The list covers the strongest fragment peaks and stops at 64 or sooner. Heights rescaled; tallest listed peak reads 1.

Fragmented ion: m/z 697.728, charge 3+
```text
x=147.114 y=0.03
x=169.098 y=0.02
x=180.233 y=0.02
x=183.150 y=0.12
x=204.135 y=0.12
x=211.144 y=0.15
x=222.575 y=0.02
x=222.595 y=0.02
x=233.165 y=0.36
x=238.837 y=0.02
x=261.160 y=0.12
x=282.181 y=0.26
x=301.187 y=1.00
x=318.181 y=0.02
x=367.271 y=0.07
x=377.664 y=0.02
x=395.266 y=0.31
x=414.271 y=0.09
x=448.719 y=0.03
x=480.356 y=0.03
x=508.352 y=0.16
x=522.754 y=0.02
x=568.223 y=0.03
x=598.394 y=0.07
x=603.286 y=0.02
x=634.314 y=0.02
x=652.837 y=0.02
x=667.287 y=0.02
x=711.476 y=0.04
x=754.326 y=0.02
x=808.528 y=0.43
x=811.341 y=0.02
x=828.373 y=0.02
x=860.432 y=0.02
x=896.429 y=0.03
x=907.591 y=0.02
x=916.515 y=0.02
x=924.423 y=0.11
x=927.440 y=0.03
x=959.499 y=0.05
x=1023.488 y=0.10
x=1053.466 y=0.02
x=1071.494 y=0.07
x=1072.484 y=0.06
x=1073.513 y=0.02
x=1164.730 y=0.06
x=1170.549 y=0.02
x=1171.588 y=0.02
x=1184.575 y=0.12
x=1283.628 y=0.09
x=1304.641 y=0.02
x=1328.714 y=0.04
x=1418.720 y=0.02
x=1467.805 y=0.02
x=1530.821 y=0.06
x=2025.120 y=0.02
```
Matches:
1. IFGPEM[+15.9949]HVSGIVPLALIPGK (confidence 0.98)
Modified residues: oxidation on M6
Molecular formula: C98H159N23O25S
Matched intensity: 76%
Bond coverage: 13 of 19
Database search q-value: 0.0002
Neutral mass: 2090.162 Da
Order taken from the database: I1-F2, P4-H7, S9-G10, A15-L16
Interpreted peaks: y_1 (147.114), internal PL-CO (183.150), y_2 (204.135), internal PL (211.144), a_2 (233.165), b_2 (261.160), internal PLA (282.181), y_3 (301.187), b_3 (318.181), internal PLAL (395.266), y_4 (414.271), internal PLALI (508.352), y_6 (598.394), y_7 (711.476), y_8 (808.528), b_7 (828.373), y_9 (907.591), b_8 (927.440), b_10 (1071.494), y_12 (1164.730), b_11 (1184.575)

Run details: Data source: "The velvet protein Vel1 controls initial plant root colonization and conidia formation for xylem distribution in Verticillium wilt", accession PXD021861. Sample species: Verticillium dahliae JR2. The study characterises the four velvet proteins of the plant-pathogenic fungus Verticillium dahliae (Vel1, Vel2, Vel3, Vos1) in development, secondary metabolism and tomato infection. For the proteomics part, GFP-tagged velvet proteins were affinity-purified from vegetative mycelium with GFP-Trap beads and compared with free GFP and wild-type controls to find interaction partners. Recorded for this sample: strain: JR2; material: mycelium; medium: potato dextrose medium; time: 72 h growth; extract: GFP-Trap affinity pull-down. Proteolytic enzyme: trypsin. Instrument for these spectra: Q Exactive HF. Peaks come from MaxQuant's processed lists, in which most multiply charged fragments are given as 1+.